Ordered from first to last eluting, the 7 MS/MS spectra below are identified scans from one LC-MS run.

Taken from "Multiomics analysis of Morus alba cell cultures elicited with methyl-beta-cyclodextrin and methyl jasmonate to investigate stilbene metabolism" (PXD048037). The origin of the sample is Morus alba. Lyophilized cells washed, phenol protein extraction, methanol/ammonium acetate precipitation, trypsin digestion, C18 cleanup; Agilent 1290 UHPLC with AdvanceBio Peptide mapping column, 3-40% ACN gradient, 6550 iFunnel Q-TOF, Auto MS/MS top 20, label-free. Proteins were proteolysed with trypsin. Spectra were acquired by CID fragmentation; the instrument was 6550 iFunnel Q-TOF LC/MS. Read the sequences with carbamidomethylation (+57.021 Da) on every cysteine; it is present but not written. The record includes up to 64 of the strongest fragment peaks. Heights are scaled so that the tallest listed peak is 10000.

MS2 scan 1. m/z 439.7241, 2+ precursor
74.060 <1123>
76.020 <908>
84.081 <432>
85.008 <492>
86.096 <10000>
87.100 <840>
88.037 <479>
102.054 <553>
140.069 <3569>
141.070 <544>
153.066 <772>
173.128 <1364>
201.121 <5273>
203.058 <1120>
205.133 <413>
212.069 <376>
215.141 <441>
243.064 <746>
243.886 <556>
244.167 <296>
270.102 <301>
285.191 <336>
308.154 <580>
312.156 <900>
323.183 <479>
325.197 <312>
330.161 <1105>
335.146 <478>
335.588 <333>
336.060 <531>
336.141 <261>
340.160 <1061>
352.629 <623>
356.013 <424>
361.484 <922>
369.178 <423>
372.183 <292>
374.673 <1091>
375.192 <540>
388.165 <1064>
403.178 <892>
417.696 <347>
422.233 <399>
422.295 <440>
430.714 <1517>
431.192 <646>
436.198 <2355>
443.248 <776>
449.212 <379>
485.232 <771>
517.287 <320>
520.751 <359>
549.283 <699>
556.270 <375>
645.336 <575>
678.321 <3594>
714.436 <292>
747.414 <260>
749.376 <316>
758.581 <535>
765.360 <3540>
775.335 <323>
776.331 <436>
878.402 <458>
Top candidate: LSELTCR (95%)
Elemental formula: C35H63N11O13S
Precursor mass error: +1.0 ppm
Bonds covered: 5 of 6
Peak labels:
74.060 <1123> (immonium T)
76.020 <908> (none)
84.081 <432> (none)
85.008 <492> (none)
86.096 <10000> (immonium L/I)
87.100 <840> (immonium L/I isotope)
88.037 <479> (none)
102.054 <553> (immonium E)
140.069 <3569> (none)
141.070 <544> (none)
153.066 <772> (none)
173.128 <1364> (a2)
201.121 <5273> (b2)
203.058 <1120> (none)
205.133 <413> (none)
212.069 <376> (none)
215.141 <441> (none)
243.064 <746> (none)
243.886 <556> (none)
244.167 <296> (none)
270.102 <301> (none)
285.191 <336> (none)
308.154 <580> (none)
312.156 <900> (b3-H2O)
323.183 <479> (none)
325.197 <312> (none)
330.161 <1105> (b3)
335.146 <478> (y2)
335.588 <333> (none)
336.060 <531> (none)
336.141 <261> (none)
340.160 <1061> (none)
352.629 <623> (none)
356.013 <424> (none)
361.484 <922> (none)
369.178 <423> (none)
372.183 <292> (none)
374.673 <1091> (y6-NH3 2+)
375.192 <540> (none)
388.165 <1064> (none)
403.178 <892> (none)
417.696 <347> (none)
422.233 <399> (none)
422.295 <440> (none)
430.714 <1517> (p-H2O 2+)
431.192 <646> (none)
436.198 <2355> (y3)
443.248 <776> (b4)
449.212 <379> (none)
485.232 <771> (none)
517.287 <320> (none)
520.751 <359> (none)
549.283 <699> (y4)
556.270 <375> (none)
645.336 <575> (none)
678.321 <3594> (y5)
714.436 <292> (none)
747.414 <260> (none)
749.376 <316> (none)
758.581 <535> (none)
765.360 <3540> (y6)
775.335 <323> (none)
776.331 <436> (none)
878.402 <458> (none)

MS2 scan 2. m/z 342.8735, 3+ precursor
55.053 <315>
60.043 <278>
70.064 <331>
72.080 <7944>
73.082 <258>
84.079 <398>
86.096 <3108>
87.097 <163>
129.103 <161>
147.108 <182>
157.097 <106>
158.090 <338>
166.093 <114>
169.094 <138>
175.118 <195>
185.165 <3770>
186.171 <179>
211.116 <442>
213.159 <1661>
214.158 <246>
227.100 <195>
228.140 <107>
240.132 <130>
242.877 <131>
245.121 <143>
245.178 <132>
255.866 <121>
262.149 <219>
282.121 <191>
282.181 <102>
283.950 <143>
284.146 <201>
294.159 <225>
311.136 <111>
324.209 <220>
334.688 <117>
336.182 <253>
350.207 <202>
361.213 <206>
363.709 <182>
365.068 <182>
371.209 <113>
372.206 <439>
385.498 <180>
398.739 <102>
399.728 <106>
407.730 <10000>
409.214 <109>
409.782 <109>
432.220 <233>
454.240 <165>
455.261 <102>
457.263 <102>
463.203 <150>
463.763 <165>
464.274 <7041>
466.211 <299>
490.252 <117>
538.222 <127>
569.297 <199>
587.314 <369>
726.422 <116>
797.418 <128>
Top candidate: VLARPEVSR (99%)
Elemental formula: C44H79N15O13
Precursor mass error: +0.5 ppm
Bonds covered: 8 of 8
Peak labels:
55.053 <315> (none)
60.043 <278> (immonium S)
70.064 <331> (immonium P)
72.080 <7944> (immonium V)
73.082 <258> (immonium V isotope)
84.079 <398> (none)
86.096 <3108> (immonium L/I)
87.097 <163> (none)
129.103 <161> (none)
147.108 <182> (none)
157.097 <106> (none)
158.090 <338> (y1-NH3)
166.093 <114> (none)
169.094 <138> (none)
175.118 <195> (y1)
185.165 <3770> (a2)
186.171 <179> (none)
211.116 <442> (none)
213.159 <1661> (b2)
214.158 <246> (none)
227.100 <195> (int(PE))
228.140 <107> (none)
240.132 <130> (none)
242.877 <131> (none)
245.121 <143> (y2-NH3)
245.178 <132> (none)
255.866 <121> (none)
262.149 <219> (y2)
282.121 <191> (none)
282.181 <102> (none)
283.950 <143> (none)
284.146 <201> (none)
294.159 <225> (y5 2+)
311.136 <111> (none)
324.209 <220> (none)
334.688 <117> (none)
336.182 <253> (none)
350.207 <202> (none)
361.213 <206> (y3)
363.709 <182> (none)
365.068 <182> (none)
371.209 <113> (none)
372.206 <439> (y6 2+)
385.498 <180> (none)
398.739 <102> (none)
399.728 <106> (none)
407.730 <10000> (y7 2+)
409.214 <109> (none)
409.782 <109> (none)
432.220 <233> (none)
454.240 <165> (int(ARPE))
455.261 <102> (y8-H2O 2+)
457.263 <102> (none)
463.203 <150> (none)
463.763 <165> (none)
464.274 <7041> (y8 2+)
466.211 <299> (none)
490.252 <117> (y4)
538.222 <127> (none)
569.297 <199> (y5-H2O)
587.314 <369> (y5)
726.422 <116> (none)
797.418 <128> (y7-NH3)

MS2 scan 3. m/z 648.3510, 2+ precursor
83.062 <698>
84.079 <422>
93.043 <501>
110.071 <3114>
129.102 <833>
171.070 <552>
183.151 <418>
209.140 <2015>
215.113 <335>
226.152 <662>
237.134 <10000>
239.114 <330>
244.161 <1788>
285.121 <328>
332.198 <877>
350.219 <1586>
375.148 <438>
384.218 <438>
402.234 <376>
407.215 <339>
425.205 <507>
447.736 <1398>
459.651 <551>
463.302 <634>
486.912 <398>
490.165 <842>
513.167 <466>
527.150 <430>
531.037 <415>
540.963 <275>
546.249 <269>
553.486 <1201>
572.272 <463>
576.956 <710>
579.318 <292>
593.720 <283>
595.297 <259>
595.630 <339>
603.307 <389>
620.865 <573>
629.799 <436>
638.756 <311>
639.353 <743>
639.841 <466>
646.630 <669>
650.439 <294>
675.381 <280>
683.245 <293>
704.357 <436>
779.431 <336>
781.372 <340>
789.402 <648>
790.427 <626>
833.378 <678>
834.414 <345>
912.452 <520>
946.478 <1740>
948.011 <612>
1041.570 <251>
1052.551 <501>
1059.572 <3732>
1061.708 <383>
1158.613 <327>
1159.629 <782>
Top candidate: HVIIETNSGTPK (99%)
Elemental formula: C56H94N16O19
Precursor mass error: -0.5 ppm
Bonds covered: 7 of 11
Peak labels:
83.062 <698> (none)
84.079 <422> (immonium K-NH3)
93.043 <501> (none)
110.071 <3114> (immonium H)
129.102 <833> (y1-H2O)
171.070 <552> (none)
183.151 <418> (none)
209.140 <2015> (a2)
215.113 <335> (none)
226.152 <662> (none)
237.134 <10000> (b2)
239.114 <330> (none)
244.161 <1788> (y2)
285.121 <328> (none)
332.198 <877> (none)
350.219 <1586> (b3)
375.148 <438> (none)
384.218 <438> (y4-H2O)
402.234 <376> (y4)
407.215 <339> (none)
425.205 <507> (none)
447.736 <1398> (b8 2+)
459.651 <551> (none)
463.302 <634> (b4)
486.912 <398> (none)
490.165 <842> (none)
513.167 <466> (none)
527.150 <430> (none)
531.037 <415> (none)
540.963 <275> (none)
546.249 <269> (none)
553.486 <1201> (none)
572.272 <463> (none)
576.956 <710> (none)
579.318 <292> (none)
593.720 <283> (none)
595.297 <259> (none)
595.630 <339> (none)
603.307 <389> (y6)
620.865 <573> (none)
629.799 <436> (none)
638.756 <311> (none)
639.353 <743> (p-H2O 2+)
639.841 <466> (p-NH3 2+)
646.630 <669> (none)
650.439 <294> (none)
675.381 <280> (b6-H2O)
683.245 <293> (none)
704.357 <436> (y7)
779.431 <336> (none)
781.372 <340> (none)
789.402 <648> (none)
790.427 <626> (none)
833.378 <678> (none)
834.414 <345> (none)
912.452 <520> (none)
946.478 <1740> (y9)
948.011 <612> (none)
1041.570 <251> (none)
1052.551 <501> (none)
1059.572 <3732> (y10)
1061.708 <383> (none)
1158.613 <327> (none)
1159.629 <782> (none)

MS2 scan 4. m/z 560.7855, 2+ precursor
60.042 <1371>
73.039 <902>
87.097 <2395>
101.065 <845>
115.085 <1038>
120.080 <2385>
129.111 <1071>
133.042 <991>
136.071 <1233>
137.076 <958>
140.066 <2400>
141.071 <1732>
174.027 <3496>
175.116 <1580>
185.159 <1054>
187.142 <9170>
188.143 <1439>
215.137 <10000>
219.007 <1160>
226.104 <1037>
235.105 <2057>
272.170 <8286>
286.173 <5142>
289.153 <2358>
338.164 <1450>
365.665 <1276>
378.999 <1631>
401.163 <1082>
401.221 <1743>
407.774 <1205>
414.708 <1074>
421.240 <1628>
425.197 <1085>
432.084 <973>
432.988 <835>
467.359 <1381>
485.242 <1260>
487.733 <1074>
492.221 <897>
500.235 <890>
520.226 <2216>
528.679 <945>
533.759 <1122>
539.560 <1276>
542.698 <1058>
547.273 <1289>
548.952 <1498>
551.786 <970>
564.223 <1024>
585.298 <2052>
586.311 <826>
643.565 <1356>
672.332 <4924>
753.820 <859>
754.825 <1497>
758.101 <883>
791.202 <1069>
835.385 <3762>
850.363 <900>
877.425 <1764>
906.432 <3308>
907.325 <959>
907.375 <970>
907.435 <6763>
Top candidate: TLAYSPTDPR (99%)
Elemental formula: C49H77N13O17
Precursor mass error: +0.4 ppm
Bonds covered: 6 of 9
Peak labels:
60.042 <1371> (none)
73.039 <902> (none)
87.097 <2395> (none)
101.065 <845> (none)
115.085 <1038> (none)
120.080 <2385> (none)
129.111 <1071> (none)
133.042 <991> (none)
136.071 <1233> (none)
137.076 <958> (none)
140.066 <2400> (none)
141.071 <1732> (none)
174.027 <3496> (none)
175.116 <1580> (y1)
185.159 <1054> (none)
187.142 <9170> (a2)
188.143 <1439> (a2 isotope)
215.137 <10000> (b2)
219.007 <1160> (none)
226.104 <1037> (none)
235.105 <2057> (none)
272.170 <8286> (y2)
286.173 <5142> (b3)
289.153 <2358> (none)
338.164 <1450> (none)
365.665 <1276> (none)
378.999 <1631> (none)
401.163 <1082> (int(SPTD))
401.221 <1743> (none)
407.774 <1205> (none)
414.708 <1074> (none)
421.240 <1628> (none)
425.197 <1085> (none)
432.084 <973> (none)
432.988 <835> (none)
467.359 <1381> (none)
485.242 <1260> (none)
487.733 <1074> (none)
492.221 <897> (none)
500.235 <890> (none)
520.226 <2216> (none)
528.679 <945> (none)
533.759 <1122> (none)
539.560 <1276> (none)
542.698 <1058> (none)
547.273 <1289> (none)
548.952 <1498> (none)
551.786 <970> (p-H2O 2+)
564.223 <1024> (none)
585.298 <2052> (y5)
586.311 <826> (none)
643.565 <1356> (none)
672.332 <4924> (y6)
753.820 <859> (none)
754.825 <1497> (none)
758.101 <883> (none)
791.202 <1069> (none)
835.385 <3762> (y7)
850.363 <900> (none)
877.425 <1764> (none)
906.432 <3308> (y8)
907.325 <959> (none)
907.375 <970> (none)
907.435 <6763> (none)

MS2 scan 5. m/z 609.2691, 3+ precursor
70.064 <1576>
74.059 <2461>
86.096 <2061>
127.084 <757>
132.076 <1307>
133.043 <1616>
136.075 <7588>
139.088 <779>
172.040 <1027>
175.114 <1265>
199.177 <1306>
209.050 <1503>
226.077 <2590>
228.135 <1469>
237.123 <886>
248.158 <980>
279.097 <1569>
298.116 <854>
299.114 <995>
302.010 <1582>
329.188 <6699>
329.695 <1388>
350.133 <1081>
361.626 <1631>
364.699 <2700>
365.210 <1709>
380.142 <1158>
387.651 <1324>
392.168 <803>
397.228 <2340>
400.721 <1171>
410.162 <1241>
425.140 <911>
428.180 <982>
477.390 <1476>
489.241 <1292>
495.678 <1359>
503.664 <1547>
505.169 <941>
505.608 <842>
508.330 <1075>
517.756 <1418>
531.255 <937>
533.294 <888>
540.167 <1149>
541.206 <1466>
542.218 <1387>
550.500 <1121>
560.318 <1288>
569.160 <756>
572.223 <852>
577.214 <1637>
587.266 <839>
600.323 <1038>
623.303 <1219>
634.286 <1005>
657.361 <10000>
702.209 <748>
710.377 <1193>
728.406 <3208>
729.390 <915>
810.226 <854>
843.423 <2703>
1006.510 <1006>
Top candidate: ENPSMCTYDAPSLNAR (90%)
Elemental formula: C74H116N22O28S2
Precursor mass error: +4.6 ppm
Bonds covered: 7 of 15
Peak labels:
70.064 <1576> (immonium P)
74.059 <2461> (immonium T)
86.096 <2061> (immonium L/I)
127.084 <757> (none)
132.076 <1307> (none)
133.043 <1616> (immonium C(cam))
136.075 <7588> (immonium Y)
139.088 <779> (none)
172.040 <1027> (none)
175.114 <1265> (none)
199.177 <1306> (none)
209.050 <1503> (none)
226.077 <2590> (none)
228.135 <1469> (int(LN))
237.123 <886> (none)
248.158 <980> (none)
279.097 <1569> (int(YD))
298.116 <854> (none)
299.114 <995> (none)
302.010 <1582> (none)
329.188 <6699> (y6 2+)
329.695 <1388> (none)
350.133 <1081> (int(YDA))
361.626 <1631> (none)
364.699 <2700> (y7 2+)
365.210 <1709> (none)
380.142 <1158> (int(TYD))
387.651 <1324> (none)
392.168 <803> (none)
397.228 <2340> (none)
400.721 <1171> (none)
410.162 <1241> (b4-H2O)
425.140 <911> (none)
428.180 <982> (b4)
477.390 <1476> (none)
489.241 <1292> (none)
495.678 <1359> (none)
503.664 <1547> (none)
505.169 <941> (none)
505.608 <842> (none)
508.330 <1075> (none)
517.756 <1418> (none)
531.255 <937> (none)
533.294 <888> (none)
540.167 <1149> (none)
541.206 <1466> (b5-H2O)
542.218 <1387> (none)
550.500 <1121> (none)
560.318 <1288> (y5)
569.160 <756> (none)
572.223 <852> (none)
577.214 <1637> (int(PSMCT))
587.266 <839> (none)
600.323 <1038> (none)
623.303 <1219> (none)
634.286 <1005> (y11 2+)
657.361 <10000> (y6)
702.209 <748> (b6-NH3)
710.377 <1193> (none)
728.406 <3208> (y7)
729.390 <915> (none)
810.226 <854> (none)
843.423 <2703> (y8)
1006.510 <1006> (y9)

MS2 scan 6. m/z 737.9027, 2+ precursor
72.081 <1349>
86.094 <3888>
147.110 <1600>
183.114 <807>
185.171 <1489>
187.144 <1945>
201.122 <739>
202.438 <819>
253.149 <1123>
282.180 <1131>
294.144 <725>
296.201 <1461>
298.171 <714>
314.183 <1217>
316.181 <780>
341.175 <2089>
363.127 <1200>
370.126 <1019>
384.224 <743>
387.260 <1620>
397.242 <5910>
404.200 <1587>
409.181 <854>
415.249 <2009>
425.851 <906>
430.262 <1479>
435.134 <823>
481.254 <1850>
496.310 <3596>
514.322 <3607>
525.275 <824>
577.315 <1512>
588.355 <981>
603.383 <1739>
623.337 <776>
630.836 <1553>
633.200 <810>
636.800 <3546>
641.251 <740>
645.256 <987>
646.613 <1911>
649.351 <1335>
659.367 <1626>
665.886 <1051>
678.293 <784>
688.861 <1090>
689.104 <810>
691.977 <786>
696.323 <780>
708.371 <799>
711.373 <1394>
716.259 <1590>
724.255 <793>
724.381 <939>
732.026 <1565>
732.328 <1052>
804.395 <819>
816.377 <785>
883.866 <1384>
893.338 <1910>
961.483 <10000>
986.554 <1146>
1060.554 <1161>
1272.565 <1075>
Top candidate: ITTVVPATDESITK (90%)
Elemental formula: C64H111N15O24
Precursor mass error: -1.2 ppm
Bonds covered: 6 of 13
Peak labels:
72.081 <1349> (immonium V)
86.094 <3888> (immonium L/I)
147.110 <1600> (y1)
183.114 <807> (int(TV-H2O))
185.171 <1489> (none)
187.144 <1945> (a2)
201.122 <739> (int(TV))
202.438 <819> (none)
253.149 <1123> (none)
282.180 <1131> (none)
294.144 <725> (none)
296.201 <1461> (none)
298.171 <714> (b3-H2O)
314.183 <1217> (none)
316.181 <780> (b3)
341.175 <2089> (none)
363.127 <1200> (none)
370.126 <1019> (none)
384.224 <743> (none)
387.260 <1620> (a4)
397.242 <5910> (b4-H2O)
404.200 <1587> (none)
409.181 <854> (none)
415.249 <2009> (b4)
425.851 <906> (none)
430.262 <1479> (y4-H2O)
435.134 <823> (none)
481.254 <1850> (y9 2+)
496.310 <3596> (b5-H2O)
514.322 <3607> (b5)
525.275 <824> (none)
577.315 <1512> (y5)
588.355 <981> (none)
603.383 <1739> (none)
623.337 <776> (none)
630.836 <1553> (y12 2+)
633.200 <810> (none)
636.800 <3546> (none)
641.251 <740> (none)
645.256 <987> (none)
646.613 <1911> (none)
649.351 <1335> (none)
659.367 <1626> (none)
665.886 <1051> (none)
678.293 <784> (none)
688.861 <1090> (none)
689.104 <810> (none)
691.977 <786> (none)
696.323 <780> (none)
708.371 <799> (none)
711.373 <1394> (none)
716.259 <1590> (none)
724.255 <793> (none)
724.381 <939> (none)
732.026 <1565> (none)
732.328 <1052> (none)
804.395 <819> (none)
816.377 <785> (none)
883.866 <1384> (none)
893.338 <1910> (none)
961.483 <10000> (y9)
986.554 <1146> (none)
1060.554 <1161> (y10)
1272.565 <1075> (none)

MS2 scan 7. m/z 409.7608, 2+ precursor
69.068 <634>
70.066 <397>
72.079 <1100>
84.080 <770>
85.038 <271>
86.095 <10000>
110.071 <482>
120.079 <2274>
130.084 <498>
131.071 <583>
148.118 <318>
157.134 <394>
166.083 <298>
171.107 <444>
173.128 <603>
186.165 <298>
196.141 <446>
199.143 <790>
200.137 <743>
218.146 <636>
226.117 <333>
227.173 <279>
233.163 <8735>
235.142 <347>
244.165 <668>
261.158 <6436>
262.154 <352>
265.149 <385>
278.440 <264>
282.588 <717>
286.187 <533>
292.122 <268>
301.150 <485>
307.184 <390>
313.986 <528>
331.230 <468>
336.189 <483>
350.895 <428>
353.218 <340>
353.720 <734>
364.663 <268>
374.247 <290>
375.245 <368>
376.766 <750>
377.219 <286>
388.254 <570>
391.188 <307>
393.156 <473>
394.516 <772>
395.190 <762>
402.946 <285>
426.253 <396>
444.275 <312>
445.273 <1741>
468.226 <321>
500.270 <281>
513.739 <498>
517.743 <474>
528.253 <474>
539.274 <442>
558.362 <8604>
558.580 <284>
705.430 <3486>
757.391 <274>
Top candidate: IFIGGLAK (99%)
Elemental formula: C40H67N9O9
Precursor mass error: +1.1 ppm
Bonds covered: 6 of 7
Peak labels:
69.068 <634> (none)
70.066 <397> (none)
72.079 <1100> (none)
84.080 <770> (immonium K-NH3)
85.038 <271> (none)
86.095 <10000> (immonium L/I)
110.071 <482> (none)
120.079 <2274> (immonium F)
130.084 <498> (y1-NH3)
131.071 <583> (none)
148.118 <318> (none)
157.134 <394> (none)
166.083 <298> (none)
171.107 <444> (none)
173.128 <603> (none)
186.165 <298> (none)
196.141 <446> (none)
199.143 <790> (none)
200.137 <743> (y2-H2O)
218.146 <636> (y2)
226.117 <333> (none)
227.173 <279> (none)
233.163 <8735> (a2)
235.142 <347> (none)
244.165 <668> (none)
261.158 <6436> (b2)
262.154 <352> (none)
265.149 <385> (none)
278.440 <264> (none)
282.588 <717> (none)
286.187 <533> (none)
292.122 <268> (none)
301.150 <485> (none)
307.184 <390> (none)
313.986 <528> (none)
331.230 <468> (y3)
336.189 <483> (none)
350.895 <428> (none)
353.218 <340> (y7 2+)
353.720 <734> (none)
364.663 <268> (none)
374.247 <290> (b3)
375.245 <368> (none)
376.766 <750> (none)
377.219 <286> (none)
388.254 <570> (y4)
391.188 <307> (none)
393.156 <473> (none)
394.516 <772> (none)
395.190 <762> (none)
402.946 <285> (none)
426.253 <396> (none)
444.275 <312> (none)
445.273 <1741> (y5)
468.226 <321> (none)
500.270 <281> (none)
513.739 <498> (none)
517.743 <474> (none)
528.253 <474> (none)
539.274 <442> (none)
558.362 <8604> (y6)
558.580 <284> (none)
705.430 <3486> (y7)
757.391 <274> (none)